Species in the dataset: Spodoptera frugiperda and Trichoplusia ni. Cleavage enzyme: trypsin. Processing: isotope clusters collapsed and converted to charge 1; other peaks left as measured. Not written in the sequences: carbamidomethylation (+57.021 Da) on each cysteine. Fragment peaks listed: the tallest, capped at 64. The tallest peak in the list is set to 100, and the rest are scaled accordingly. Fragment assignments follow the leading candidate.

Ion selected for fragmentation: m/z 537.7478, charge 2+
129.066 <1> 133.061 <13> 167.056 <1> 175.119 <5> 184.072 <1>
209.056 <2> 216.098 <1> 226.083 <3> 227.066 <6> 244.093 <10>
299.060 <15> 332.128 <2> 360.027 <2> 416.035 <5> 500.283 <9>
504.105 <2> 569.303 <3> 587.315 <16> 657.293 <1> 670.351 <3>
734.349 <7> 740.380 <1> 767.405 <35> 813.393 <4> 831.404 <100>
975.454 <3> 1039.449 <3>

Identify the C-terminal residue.
That is arginine (R).

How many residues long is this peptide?
Peptide length = 9 residues.

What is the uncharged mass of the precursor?
It comes to 1073.481 Da, via (m/z − 1.00728) × 2.

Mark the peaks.
831.40 = y_7; 767.41 = y_7-CH4SO; 587.32 = y_5; 244.09 = b_2; 500.28 = y_4; 734.35 = y_6; 227.07 = b_2-NH3; 175.12 = y_1; 813.39 = y_7-H2O; 670.35 = y_6-CH4SO; 569.30 = y_5-H2O; 226.08 = b_2-H2O; 332.13 = int(PM[+15.9949]S); 657.29 = int(PM[+15.9949]SPLD); 216.10 = a_2

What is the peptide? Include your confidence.
DQPM[+15.9949]SPLDR
Assignment confidence: firm, 99%
Other possibilities: none in contention

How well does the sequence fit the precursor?
Computed m/z 537.7479, giving -0.1 ppm error.

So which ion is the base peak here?
That peak, m/z 831.404, is y_7: the last 7 residues (PMSPLDR), charge 1+.

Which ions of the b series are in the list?
b2.